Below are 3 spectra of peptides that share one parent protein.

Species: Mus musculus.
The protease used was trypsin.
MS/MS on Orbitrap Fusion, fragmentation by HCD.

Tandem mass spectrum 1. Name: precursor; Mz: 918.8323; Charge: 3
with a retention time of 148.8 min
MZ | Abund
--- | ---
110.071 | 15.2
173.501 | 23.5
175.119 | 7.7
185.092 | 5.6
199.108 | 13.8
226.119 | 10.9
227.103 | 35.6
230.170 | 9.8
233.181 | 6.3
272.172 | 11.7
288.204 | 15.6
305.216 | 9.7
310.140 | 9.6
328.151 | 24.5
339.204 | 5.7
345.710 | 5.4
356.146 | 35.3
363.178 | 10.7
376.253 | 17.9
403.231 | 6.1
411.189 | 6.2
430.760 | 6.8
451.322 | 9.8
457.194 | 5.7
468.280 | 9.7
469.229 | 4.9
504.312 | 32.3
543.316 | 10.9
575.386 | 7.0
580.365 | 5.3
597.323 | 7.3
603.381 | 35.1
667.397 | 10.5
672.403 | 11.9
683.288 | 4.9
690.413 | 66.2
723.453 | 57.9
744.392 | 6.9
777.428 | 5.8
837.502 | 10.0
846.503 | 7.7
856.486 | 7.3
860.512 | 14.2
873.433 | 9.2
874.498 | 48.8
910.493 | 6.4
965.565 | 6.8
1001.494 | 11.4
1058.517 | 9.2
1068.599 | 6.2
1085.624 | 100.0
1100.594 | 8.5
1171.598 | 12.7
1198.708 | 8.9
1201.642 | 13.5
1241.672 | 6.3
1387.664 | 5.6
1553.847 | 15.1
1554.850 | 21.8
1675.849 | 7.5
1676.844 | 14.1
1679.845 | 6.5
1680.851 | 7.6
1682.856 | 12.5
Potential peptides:
- (+304.21)-AQVSPSPETPEEIPQHPQLLPR (firm, 99%)
Interpreted peaks: 110.071 H immonium, 175.119 y1, 185.092 internal-SP, 199.108 internal-TP, 226.119 internal-PQ, 227.103 internal-PE, 272.172 y2, 305.216 intact tag, 310.140 internal-PET-H2O, 328.151 internal-PET, 339.204 internal-IPQ, 356.146 internal-PEE, 363.178 internal-PQH, 376.253 b1, 411.189 internal-PSPE, 430.760 y7^2+, 457.194 internal-ETPE, 469.229 internal-PEEI, 504.312 b2, 543.316 y9^2+, 575.386 a3, 603.381 b3, 672.403 b4-H2O, 683.288 internal-PETPEE, 690.413 b4, 723.453 y6, 777.428 y13^2+, 846.503 a6, 856.486 b6-H2O, 860.512 y7, 874.498 b6, 1068.599 y9-NH3, 1085.624 y9, 1100.594 b8, 1198.708 y10, 1201.642 b9, 1553.847 y13, 1554.850 y13 isotope

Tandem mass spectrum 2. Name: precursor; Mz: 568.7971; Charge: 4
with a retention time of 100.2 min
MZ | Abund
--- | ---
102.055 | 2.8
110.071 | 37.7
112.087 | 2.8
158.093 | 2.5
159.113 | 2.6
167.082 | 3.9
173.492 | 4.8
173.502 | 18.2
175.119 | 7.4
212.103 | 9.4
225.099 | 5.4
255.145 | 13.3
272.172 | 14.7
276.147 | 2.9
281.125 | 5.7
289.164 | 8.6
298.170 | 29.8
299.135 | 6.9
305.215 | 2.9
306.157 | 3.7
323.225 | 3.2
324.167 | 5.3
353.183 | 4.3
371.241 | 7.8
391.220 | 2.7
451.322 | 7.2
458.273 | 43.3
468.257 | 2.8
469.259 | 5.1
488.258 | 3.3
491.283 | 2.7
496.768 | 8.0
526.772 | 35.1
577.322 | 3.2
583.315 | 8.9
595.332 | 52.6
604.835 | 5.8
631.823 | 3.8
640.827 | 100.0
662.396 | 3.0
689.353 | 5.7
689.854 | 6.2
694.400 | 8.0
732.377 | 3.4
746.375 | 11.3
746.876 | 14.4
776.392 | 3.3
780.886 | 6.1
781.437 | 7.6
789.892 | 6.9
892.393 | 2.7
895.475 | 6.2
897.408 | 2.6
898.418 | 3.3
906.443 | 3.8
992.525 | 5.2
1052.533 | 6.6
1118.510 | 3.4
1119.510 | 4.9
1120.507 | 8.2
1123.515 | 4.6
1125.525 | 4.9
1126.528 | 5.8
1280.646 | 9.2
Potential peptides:
- (+304.21)-FRAEEDIDPNSVHSVPR (firm, 99%)
Interpreted peaks: 102.055 E immonium, 110.071 H immonium, 112.087 R-NH3 immonium, 158.093 y1-NH3, 175.119 y1, 212.103 internal-PN, 225.099 internal-HS, 255.145 y2-NH3, 272.172 y2, 281.125 internal-PNS-H2O, 289.164 y5-H2O^2+, 298.170 y5^2+, 299.135 internal-PNS, 305.215 intact tag, 306.157 internal-SVH-H2O, 324.167 internal-SVH, 371.241 y3, 391.220 y7^2+, 458.273 y4, 469.259 b5^2+, 488.258 y9-NH3^2+, 496.768 y9^2+, 526.772 b6^2+, 577.322 y5-H2O, 583.315 b7^2+, 595.332 y5, 631.823 b8-H2O^2+, 640.827 b8^2+, 662.396 b3-NH3, 689.353 b9^2+, 689.854 b9^2+ isotope, 694.400 y6, 746.375 b10^2+, 746.876 b10^2+ isotope, 780.886 b11-H2O^2+, 781.437 y7, 789.892 b11^2+, 895.475 y8, 992.525 y9, 1052.533 b6, 1280.646 b8

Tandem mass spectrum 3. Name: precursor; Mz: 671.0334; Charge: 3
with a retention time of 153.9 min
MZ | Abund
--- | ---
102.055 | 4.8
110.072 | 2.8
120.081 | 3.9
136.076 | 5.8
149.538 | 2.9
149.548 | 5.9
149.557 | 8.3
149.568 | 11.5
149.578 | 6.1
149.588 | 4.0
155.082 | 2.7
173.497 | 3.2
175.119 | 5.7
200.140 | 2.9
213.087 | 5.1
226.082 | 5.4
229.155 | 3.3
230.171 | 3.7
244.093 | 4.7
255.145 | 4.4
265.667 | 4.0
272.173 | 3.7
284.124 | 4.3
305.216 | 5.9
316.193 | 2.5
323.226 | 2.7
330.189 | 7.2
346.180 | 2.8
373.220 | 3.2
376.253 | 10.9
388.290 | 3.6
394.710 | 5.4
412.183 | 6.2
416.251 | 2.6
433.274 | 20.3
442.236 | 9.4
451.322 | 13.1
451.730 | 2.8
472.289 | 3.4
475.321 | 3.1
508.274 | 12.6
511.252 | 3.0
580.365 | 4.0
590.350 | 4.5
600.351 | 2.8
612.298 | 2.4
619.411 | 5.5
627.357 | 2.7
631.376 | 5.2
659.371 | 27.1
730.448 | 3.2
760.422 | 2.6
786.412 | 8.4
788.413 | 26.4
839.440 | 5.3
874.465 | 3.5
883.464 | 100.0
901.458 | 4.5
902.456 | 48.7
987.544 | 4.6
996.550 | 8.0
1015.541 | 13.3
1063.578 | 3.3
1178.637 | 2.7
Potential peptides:
- (+304.21)-AGPEENLIPDAQVTPR (firm, 99%)
Interpreted peaks: 102.055 E immonium, 155.082 internal-GP, 175.119 y1, 213.087 internal-PD, 226.082 internal-EN-H2O, 244.093 internal-EN, 255.145 y2-NH3, 272.173 y2, 284.124 internal-GPE, 305.216 intact tag, 373.220 y3, 376.253 b1, 412.183 internal-PDAQ, 433.274 b2, 442.236 y8^2+, 472.289 y4, 511.252 internal-PDAQV, 600.351 y5, 612.298 internal-PDAQVT, 631.376 a4, 659.371 b4, 760.422 a5, 786.412 y7, 788.413 b5, 874.465 a6, 883.464 y8, 902.456 b6, 987.544 a7, 996.550 y9, 1015.541 b7

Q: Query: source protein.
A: Fibulin-2 (Fbln2, P37889).

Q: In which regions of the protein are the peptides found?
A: AGPEENLIPDAQVTPR (320-335), AQVSPSPETPEEIPQHPQLLPR (383-404), FRAEEDIDPNSVHSVPR (405-421).

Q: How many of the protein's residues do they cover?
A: A total of 55 of 1221 residues (5%).